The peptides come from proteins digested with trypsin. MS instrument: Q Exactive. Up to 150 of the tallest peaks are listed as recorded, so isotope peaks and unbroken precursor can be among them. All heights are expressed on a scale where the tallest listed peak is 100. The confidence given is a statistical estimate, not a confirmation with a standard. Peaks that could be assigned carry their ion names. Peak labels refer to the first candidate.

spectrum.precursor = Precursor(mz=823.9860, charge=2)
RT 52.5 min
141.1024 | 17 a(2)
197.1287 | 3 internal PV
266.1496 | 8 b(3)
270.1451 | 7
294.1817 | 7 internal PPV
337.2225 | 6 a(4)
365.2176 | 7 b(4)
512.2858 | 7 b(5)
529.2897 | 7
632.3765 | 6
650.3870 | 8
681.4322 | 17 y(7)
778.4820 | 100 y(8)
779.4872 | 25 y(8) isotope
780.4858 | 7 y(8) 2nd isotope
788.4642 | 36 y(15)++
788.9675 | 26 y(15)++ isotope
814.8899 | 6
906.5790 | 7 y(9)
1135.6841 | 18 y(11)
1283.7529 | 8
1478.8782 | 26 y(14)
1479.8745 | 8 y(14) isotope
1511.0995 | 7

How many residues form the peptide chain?
It contains 16 residues.

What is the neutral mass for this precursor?
The expression (m/z − 1.00728) × 2 evaluates to 1645.957 Da.

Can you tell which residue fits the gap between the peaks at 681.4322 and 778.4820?
The interval measures 97.0498 and matches proline (P), residue mass 97.0528.

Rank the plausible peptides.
{"APPVFTQKPPPVGALK": "99%"}

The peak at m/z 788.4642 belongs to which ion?
m/z 788.4642 is identified as y(15)++, representing the last 15 residues (PPVFTQKPPPVGALK), charge 2+.